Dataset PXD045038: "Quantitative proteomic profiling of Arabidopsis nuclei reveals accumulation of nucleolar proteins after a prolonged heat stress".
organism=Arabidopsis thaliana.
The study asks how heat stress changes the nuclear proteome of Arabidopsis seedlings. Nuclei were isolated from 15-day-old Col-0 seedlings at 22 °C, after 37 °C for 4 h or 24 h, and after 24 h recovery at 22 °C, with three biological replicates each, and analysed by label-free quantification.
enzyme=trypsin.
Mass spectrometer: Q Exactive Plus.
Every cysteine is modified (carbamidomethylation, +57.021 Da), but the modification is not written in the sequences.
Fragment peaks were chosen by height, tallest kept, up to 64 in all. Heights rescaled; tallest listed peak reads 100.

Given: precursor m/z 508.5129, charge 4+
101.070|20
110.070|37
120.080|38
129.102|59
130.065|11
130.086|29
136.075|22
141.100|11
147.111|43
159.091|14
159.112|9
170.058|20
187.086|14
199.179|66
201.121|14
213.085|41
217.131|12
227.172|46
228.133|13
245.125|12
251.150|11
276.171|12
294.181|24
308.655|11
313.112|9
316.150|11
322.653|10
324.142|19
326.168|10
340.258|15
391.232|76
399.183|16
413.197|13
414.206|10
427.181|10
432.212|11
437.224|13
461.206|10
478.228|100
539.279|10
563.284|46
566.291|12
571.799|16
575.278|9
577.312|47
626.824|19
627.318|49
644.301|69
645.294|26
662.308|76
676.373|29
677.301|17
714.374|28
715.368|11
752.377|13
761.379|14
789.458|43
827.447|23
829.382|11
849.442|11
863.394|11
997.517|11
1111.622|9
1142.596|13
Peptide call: KFSDPSVQSDILHWPFK
How sure: high
Alternative assignments: nothing close
Chemical formula: C96H139N23O26
Precursor mass error: -1.8 ppm
Explained intensity: 77%
Bonds covered: 12 of 16
Observed mass: 2030.022 Da
Residues whose order the peaks leave open: K1-F2, S3-D4, S9-I11
Annotation:
147.111  y1
294.181  y2
391.232  y3
577.312  y4
714.374  y5
827.447  y6
1142.596  y9
571.799  y9^2
276.171  b2
478.228  b4
575.278  b5
662.308  b6
761.379  b7
129.102  y1-H2O
130.086  y1-NH3
563.284  y9-NH3^2
626.824  y10-H2O^2
627.318  y10-NH3^2
676.373  y11-H2O^2
461.206  b4-NH3
644.301  b6-H2O
645.294  b6-NH3
322.653  b6-H2O^2
199.179  int(IL-CO)
213.085  int(DP)
217.131  int(PF-CO)
227.172  int(IL)
228.133  int(VQ)
245.125  int(PF)
251.150  int(LH)
316.150  int(SDI)
324.142  int(HW)
399.183  int(DPSV)
437.224  int(LHW)
101.070  Q immonium
110.070  H immonium
120.080  F immonium
159.091  W immonium